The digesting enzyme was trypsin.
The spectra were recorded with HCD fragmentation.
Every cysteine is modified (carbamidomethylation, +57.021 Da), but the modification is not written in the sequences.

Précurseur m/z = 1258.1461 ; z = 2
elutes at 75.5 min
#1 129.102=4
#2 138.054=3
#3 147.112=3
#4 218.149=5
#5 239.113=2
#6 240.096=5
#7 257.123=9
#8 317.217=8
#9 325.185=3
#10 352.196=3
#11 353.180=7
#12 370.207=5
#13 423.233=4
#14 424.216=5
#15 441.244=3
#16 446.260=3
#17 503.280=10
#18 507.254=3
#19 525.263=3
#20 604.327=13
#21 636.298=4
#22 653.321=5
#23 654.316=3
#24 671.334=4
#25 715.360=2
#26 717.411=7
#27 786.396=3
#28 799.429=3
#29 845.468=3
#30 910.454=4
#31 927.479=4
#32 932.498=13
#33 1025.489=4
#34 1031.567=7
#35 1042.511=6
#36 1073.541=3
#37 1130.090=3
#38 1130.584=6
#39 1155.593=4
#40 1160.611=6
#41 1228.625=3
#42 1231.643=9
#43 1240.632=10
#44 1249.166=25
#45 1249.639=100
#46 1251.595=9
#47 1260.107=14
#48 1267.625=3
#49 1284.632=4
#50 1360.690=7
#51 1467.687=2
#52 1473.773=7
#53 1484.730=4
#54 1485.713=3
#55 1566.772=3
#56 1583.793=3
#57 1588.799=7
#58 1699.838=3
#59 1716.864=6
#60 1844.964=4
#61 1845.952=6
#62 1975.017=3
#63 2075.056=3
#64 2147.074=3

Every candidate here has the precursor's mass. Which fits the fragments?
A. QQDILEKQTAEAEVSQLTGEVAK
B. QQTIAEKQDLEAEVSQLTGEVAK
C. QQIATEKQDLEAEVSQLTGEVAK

Answer: C
b and y ions matched: 19 for A, 27 for B and 31 for C.

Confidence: high, 99%
Annotation: y1-H2O+ 129.102 | y1+ 147.112 | y2+ 218.149 | b2-H2O+ 239.113 | b2-NH3+ 240.096 | b2+ 257.123 | y3+ 317.217 | b3-H2O+ 352.196 | b3-NH3+ 353.180 | b3+ 370.207 | b4-H2O+ 423.233 | b4-NH3+ 424.216 | b4+ 441.244 | y4+ 446.260 | y5+ 503.280 | b5-NH3+ 525.263 | y6+ 604.327 | b6-H2O+ 653.321 | b6+ 671.334 | y7+ 717.411 | y15-NH3++ 786.396 | b7+ 799.429 | y8+ 845.468 | b8-NH3+ 910.454 | b8+ 927.479 | y9+ 932.498 | b9-NH3+ 1025.489 | y10+ 1031.567 | b9+ 1042.511 | y20++ 1073.541 | y21++ 1130.090 | y21++ iso1 1130.584 | b10+ 1155.593 | y11+ 1160.611 | y12+ 1231.643 | parent-NH3++ 1249.639 | b11+ 1284.632 | y13+ 1360.690 | b13-NH3+ 1467.687 | y14+ 1473.773 | b13+ 1484.730 | b14-NH3+ 1566.772 | b14+ 1583.793 | y15+ 1588.799 | y16-NH3+ 1699.838 | y16+ 1716.864 | y17+ 1844.964 | y19+ 2075.056